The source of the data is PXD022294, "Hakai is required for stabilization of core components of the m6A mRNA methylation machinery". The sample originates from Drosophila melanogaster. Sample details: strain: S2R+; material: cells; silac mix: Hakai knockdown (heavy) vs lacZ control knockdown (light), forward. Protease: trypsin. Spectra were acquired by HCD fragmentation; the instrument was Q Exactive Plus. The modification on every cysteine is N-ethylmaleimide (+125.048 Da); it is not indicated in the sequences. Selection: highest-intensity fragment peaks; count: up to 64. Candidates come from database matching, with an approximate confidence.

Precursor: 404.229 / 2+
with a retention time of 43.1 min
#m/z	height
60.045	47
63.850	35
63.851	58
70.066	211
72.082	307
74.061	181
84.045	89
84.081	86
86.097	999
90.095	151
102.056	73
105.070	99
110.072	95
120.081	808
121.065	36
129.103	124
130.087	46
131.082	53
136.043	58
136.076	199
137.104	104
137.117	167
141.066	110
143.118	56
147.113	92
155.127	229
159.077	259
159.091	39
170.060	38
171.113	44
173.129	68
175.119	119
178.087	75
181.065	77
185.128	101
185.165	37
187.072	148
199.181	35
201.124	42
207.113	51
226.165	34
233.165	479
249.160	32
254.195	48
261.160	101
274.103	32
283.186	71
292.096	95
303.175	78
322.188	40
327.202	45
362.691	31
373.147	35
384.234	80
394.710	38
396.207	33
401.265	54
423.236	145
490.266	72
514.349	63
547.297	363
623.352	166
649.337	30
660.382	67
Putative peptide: FLYTGAK[Label:13C(6)15N(2)] - fairly confident, 95%
Calculated mass: 806.4418 Da; Matched intensity: 53%; Bonds covered: 6 of 6; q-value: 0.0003; Observed mass: 806.443 Da
Interpreted peaks:
74.061 imm T
86.097 imm L/I
120.081 imm F
131.082 internal TG-CO
136.076 imm Y
137.117 y1-H2O
141.066 internal TG-H2O
155.127 y1
159.077 internal TG
226.165 y2
233.165 a2
261.160 b2
283.186 y3
384.234 y4
547.297 y5
660.382 y6